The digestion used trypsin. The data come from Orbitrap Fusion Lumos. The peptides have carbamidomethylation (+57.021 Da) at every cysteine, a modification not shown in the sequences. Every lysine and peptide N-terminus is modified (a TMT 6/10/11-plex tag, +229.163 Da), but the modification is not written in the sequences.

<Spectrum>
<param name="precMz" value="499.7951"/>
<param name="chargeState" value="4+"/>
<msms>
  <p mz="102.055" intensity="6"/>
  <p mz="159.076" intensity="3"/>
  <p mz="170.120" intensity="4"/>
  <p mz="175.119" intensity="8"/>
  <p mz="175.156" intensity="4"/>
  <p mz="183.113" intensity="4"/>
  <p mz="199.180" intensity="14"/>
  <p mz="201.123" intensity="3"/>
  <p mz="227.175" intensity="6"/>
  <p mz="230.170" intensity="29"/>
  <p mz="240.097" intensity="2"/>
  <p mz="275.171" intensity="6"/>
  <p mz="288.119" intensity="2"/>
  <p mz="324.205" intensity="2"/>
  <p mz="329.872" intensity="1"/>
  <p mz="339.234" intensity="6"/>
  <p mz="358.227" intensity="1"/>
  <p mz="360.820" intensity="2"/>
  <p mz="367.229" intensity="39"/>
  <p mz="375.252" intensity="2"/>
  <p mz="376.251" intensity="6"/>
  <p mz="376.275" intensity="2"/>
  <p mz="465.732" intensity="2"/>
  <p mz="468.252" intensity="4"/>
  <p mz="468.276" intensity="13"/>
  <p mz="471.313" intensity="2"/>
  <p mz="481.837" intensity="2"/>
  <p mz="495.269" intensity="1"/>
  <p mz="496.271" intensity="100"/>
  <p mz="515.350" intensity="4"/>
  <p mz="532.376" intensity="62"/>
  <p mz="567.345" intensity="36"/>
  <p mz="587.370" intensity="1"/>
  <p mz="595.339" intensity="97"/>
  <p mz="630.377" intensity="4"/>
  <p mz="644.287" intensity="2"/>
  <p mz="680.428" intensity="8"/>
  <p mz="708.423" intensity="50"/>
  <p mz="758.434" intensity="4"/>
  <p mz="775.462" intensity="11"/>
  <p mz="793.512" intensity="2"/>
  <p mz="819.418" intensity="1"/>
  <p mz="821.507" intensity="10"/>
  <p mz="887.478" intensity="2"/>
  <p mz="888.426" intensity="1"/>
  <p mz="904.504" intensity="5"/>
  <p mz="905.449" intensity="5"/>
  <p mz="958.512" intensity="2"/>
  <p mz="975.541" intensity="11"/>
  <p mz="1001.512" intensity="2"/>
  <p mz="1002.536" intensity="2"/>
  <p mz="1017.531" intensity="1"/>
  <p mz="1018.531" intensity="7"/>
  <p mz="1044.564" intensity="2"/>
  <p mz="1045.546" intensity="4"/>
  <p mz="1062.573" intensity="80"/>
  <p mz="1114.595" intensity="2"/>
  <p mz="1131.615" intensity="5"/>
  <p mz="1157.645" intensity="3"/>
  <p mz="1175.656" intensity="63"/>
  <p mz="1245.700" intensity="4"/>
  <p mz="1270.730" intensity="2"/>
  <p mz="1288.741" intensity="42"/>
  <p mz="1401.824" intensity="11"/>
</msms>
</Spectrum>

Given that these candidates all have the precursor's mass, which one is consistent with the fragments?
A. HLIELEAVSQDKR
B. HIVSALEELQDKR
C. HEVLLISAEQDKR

HEVLLISAEQDKR, option C.

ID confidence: very high, 99%
Ions assigned: 496.27: b2; 595.34: b3; 1062.57: y7; 1175.66: y8; 532.38: y2; 708.42: b4; 1288.74: y9; 367.23: b1; 567.35: a3; 230.17: tag ion; 199.18: int. LL-CO; 468.28: a2; 975.54: y6; 1401.82: y10; 775.46: y4; 821.51: b5; 175.12: y1; 680.43: a4; 339.23: a1; 227.18: int. LL; 102.06: imm. E; 904.50: y5; 183.11: int. IS-H2O; 515.35: y2-NH3; 1045.55: y7-NH3; 630.38: y3-NH3; 758.43: y4-NH3; 1157.65: y8-H2O; 159.08: int. SA; 201.12: int. IS; 324.21: y3(2+); 1044.56: y7-H2O; 288.12: int. SAE; 1270.73: y9-H2O; 887.48: y5-NH3; 958.51: y6-NH3; 793.51: a5